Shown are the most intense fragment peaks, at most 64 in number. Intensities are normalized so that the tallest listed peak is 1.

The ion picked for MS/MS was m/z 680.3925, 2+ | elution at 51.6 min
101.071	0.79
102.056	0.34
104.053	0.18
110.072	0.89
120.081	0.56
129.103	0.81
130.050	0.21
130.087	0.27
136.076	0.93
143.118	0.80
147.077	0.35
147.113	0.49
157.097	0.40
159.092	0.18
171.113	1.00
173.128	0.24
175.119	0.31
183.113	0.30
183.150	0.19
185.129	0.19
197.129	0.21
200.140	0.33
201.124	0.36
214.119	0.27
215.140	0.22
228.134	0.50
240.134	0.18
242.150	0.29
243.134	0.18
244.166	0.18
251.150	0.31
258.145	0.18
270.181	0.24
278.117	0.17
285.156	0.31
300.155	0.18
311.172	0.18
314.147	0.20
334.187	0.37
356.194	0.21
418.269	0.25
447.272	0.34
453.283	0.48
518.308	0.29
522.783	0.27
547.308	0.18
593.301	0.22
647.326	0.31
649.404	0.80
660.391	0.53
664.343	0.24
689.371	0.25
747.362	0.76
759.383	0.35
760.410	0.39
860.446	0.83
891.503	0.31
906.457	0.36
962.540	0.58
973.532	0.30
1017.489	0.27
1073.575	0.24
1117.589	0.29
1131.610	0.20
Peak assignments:
453.283 → y4
649.404 → y6 +PV
891.503 → y8 +NQ
962.540 → y9 +A
171.113 → b2 +IG
270.181 → b3 +V
522.783 → b10^2
185.129 → y2-18
1073.575 → y10-17
143.118 → a2
285.156 → int(GVQ)
314.147 → int(QAN)
334.187 → int(PVH)
356.194 → int(GVQA)
447.272 → int(PVHI)
518.308 → int(PVHIA)
101.071 → immonium Q
110.072 → immonium H
Interpretation: IGVQANQPVHIAL
Confidence: 99%
Competing matches: none in contention
Mods: none
Molecular formula: C61H102N18O17
Theoretical neutral mass: 1358.7670 Da
Error: +2.5 ppm
Explained intensity: 35%
Bonds covered: 7 of 12
Observed mass: 1358.770 Da
Cleavage: one end was not made by the enzyme
Order taken from the database: I1-G2, N6-Q7, P8-V9, I11-L13

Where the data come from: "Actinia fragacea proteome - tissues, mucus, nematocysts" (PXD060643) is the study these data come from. Sample: Actinia fragacea. Peptides were produced with trypsin as the protease. Data were collected with HCD fragmentation on Q Exactive HF.